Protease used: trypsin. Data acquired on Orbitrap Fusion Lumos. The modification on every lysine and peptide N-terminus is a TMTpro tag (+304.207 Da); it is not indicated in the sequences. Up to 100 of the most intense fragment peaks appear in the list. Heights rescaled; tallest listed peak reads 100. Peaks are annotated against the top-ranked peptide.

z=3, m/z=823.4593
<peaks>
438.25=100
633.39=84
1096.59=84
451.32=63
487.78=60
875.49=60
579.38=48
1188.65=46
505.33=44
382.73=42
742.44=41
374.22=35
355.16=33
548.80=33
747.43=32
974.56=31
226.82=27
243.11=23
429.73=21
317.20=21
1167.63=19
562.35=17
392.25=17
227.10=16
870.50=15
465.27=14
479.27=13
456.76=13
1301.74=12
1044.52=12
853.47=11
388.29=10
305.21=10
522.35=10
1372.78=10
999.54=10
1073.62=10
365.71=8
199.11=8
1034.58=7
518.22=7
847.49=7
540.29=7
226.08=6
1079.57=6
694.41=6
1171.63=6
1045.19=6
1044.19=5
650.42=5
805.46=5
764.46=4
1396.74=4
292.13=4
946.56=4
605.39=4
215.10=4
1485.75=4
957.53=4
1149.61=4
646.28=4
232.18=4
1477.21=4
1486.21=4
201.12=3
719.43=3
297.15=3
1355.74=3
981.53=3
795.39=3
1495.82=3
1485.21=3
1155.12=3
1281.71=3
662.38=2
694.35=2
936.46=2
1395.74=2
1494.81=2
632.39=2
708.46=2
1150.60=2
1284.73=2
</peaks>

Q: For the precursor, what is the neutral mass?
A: Result 2467.356 Da; calc: (m/z − 1.00728) × 3.

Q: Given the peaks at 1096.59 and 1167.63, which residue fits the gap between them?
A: Observed 71.04, residue mass 71.04, matched to alanine (A).

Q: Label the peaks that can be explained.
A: b3 at 633.39 | y6 at 1096.59 | y1 at 451.32 | b5 at 875.49 | y2 at 579.38 | b8 at 1188.65 | b2 at 505.33 | y3 at 742.44 | int. PEQ at 355.16 | y6^2 at 548.80 | b4 at 747.43 | b6 at 974.56 | int. QN at 243.11 | y7 at 1167.63 | y2-NH3 at 562.35 | b1 at 392.25 | int. PE at 227.10 | y4 at 870.50 | b9 at 1301.74 | y4-NH3 at 853.47 | cleaved tag at 305.21 | b10 at 1372.78 | y5 at 999.54 | b7 at 1073.62 | int. PE-CO at 199.11 | int. PEQY at 518.22 | a5 at 847.49 | y6-NH3^2 at 540.29 | y6-NH3 at 1079.57 | b8-NH3 at 1171.63 | y9 M+1 at 1396.74 | int. QY at 292.13 | a6 at 946.56 | a3 at 605.39 | int. VD at 215.10 | b6-NH3 at 957.53 | y7-H2O at 1149.61 | int. PEQYQ at 646.28 | a4 at 719.43 | b10-NH3 at 1355.74 | y5-H2O at 981.53 | y10 M+1 at 1495.82 | y9 at 1395.74 | y10 at 1494.81 | y7-NH3 at 1150.60

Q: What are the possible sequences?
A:
1) SLQNQVVDIAPEQYQK: almost certain

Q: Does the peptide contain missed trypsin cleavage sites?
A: The peptide contains none.

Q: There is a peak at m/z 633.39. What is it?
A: At m/z 633.39 the ion is b3, which denotes the first 3 residues (SLQ), charge 1+.

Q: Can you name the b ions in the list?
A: b1, b2, b3, b4, b5, b6, b7, b8, b9 and b10.

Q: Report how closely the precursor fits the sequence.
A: The error is -0.3 ppm relative to the theoretical m/z of 823.4595.